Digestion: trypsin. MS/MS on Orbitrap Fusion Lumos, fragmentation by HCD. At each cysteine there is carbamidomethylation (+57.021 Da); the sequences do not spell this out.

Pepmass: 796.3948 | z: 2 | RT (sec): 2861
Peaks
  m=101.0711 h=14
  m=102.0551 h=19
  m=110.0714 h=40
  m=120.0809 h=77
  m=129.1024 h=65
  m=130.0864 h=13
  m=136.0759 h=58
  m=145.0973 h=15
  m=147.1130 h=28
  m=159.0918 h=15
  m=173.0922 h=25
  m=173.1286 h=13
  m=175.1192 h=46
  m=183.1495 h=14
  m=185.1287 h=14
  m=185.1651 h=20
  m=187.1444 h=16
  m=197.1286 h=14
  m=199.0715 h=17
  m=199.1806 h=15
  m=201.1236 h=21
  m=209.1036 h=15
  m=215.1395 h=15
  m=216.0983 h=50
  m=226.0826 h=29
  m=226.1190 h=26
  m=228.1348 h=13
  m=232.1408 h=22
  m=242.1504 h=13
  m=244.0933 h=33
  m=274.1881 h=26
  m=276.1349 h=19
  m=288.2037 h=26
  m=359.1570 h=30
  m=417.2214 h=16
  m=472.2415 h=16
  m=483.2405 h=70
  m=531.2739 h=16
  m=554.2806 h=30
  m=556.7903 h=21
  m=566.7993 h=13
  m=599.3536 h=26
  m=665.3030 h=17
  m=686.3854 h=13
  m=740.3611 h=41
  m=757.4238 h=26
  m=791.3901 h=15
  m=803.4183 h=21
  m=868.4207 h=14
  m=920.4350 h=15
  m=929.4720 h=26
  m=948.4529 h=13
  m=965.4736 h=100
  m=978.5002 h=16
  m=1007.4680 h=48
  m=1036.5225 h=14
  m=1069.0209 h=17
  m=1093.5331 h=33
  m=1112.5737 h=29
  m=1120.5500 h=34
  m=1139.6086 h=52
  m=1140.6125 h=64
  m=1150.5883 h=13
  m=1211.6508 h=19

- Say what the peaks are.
  175.1192 (y1), 288.2037 (y2), 791.3901 (y7), 920.4350 (y8), 1007.4680 (y9), 1120.5500 (y10), 173.0922 (b2), 359.1570 (b4), 472.2415 (b5), 226.1190 (b3-H2O), 145.0973 (a2), 102.0551 (Imm-E)

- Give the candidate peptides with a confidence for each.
  TAADIISESTEADLR (99%)

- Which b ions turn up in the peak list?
  b2, b4 and b5.

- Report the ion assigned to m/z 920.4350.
  The ion observed at m/z 920.4350 is y8. It represents the last 8 residues (ESTEADLR), charge 1+.

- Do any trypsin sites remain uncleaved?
  Count: 0.